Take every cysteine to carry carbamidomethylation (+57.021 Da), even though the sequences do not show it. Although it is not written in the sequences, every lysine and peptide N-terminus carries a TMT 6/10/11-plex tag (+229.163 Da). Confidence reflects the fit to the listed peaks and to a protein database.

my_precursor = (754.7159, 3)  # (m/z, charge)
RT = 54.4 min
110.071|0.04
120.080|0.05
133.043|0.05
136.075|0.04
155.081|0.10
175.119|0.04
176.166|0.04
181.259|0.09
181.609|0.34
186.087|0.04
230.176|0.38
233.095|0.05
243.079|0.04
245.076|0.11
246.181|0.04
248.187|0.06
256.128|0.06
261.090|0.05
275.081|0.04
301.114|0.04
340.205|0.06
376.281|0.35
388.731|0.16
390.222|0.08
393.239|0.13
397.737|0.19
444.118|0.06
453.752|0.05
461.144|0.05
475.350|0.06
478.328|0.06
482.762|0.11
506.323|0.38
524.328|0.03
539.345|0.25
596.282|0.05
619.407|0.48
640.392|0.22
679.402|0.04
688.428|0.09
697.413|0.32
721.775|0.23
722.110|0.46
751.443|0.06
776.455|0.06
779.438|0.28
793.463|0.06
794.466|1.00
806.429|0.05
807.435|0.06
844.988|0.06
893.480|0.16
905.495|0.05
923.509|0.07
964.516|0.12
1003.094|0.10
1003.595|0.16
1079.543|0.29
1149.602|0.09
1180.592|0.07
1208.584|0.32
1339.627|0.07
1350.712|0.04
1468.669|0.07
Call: YLLCNADEMEPGTYK
ID confidence: 99%
PTMs: only the fixed ones
Elemental formula: C94[13C]8H158N20[15N]2O31S2
Theoretical neutral mass: 2261.1114 Da
Bonds covered: 14 of 14
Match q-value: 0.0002
Protein: NADH-quinone oxidoreductase subunit F (nuoF, P31979)
Species: Escherichia coli
Neutral mass: 2261.126 Da
Order not shown by the fragments: none
What each peak is: 794.466 -> y5+, 619.407 -> b3+, 506.323 -> b2+, 376.281 -> y1+, 1208.584 -> b8+, 697.413 -> y4+, 1079.543 -> b7+, 779.438 -> b4+, 539.345 -> y2+, 640.392 -> y3+, 397.737 -> y5++, 893.480 -> b5+, 388.731 -> y5-H2O++, 393.239 -> b1+, 964.516 -> b6+, 245.076 -> int(DE), 155.081 -> int(PG), 1468.669 -> b10+, 1339.627 -> b9+, 1180.592 -> a8+, 923.509 -> y6+, 478.328 -> a2+, 256.128 -> int(PGT), 340.205 -> y4-H2O++, 751.443 -> a4+, 776.455 -> y5-H2O+, 261.090 -> int(EM), 905.495 -> y6-H2O+, 233.095 -> int(EM-CO), 133.043 -> Imm-C(cam), 186.087 -> int(NA), 136.075 -> Imm-Y, 275.081 -> int(CN), 679.402 -> y4-H2O+, 301.114 -> int(NAD), 243.079 -> int(EM-H2O)

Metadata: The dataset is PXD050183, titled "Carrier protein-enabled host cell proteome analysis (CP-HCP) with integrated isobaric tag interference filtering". Sample species: Escherichia coli. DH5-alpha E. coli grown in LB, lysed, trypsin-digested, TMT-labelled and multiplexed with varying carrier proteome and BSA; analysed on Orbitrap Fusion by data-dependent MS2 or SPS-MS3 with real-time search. Sample details: strain: DH5-alpha; material: cell lysate digest; medium: LB broth. Peptides were generated by digestion with trypsin. Peptides were fragmented with HCD and the spectra were recorded on Orbitrap Fusion.